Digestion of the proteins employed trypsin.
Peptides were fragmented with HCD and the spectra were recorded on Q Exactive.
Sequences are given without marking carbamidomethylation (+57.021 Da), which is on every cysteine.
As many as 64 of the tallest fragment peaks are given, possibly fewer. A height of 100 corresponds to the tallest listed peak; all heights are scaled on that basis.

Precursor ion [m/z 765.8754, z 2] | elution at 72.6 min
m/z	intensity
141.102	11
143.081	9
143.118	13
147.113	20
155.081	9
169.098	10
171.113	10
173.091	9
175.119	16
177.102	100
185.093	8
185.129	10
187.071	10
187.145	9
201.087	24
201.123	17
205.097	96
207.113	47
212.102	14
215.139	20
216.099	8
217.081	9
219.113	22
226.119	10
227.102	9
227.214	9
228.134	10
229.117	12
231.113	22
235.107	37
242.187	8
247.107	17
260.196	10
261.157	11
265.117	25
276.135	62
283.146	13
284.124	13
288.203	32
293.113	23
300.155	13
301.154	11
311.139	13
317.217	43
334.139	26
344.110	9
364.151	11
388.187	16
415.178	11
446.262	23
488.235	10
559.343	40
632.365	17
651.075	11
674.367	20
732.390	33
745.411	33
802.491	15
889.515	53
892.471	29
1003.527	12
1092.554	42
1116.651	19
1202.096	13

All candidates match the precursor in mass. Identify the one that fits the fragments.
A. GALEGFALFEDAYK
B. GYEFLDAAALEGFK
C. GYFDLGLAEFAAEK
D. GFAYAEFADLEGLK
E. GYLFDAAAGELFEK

GFAYAEFADLEGLK (D). The number of matched b and y ions is 1 for A, 1 for B, 1 for C, 11 for D and 1 for E.

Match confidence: 0.99
Fragment annotation:
y1+ 147.113
y2+ 260.196
y3+ 317.217
y4+ 446.262
y5+ 559.343
y6+ 674.367
y7+ 745.411
y8+ 892.471
y10+ 1092.554
b2+ 205.097
b3+ 276.135
y2-H2O+ 242.187
a2+ 177.102
internal ADL 300.155
internal FAD 334.139
internal YAE 364.151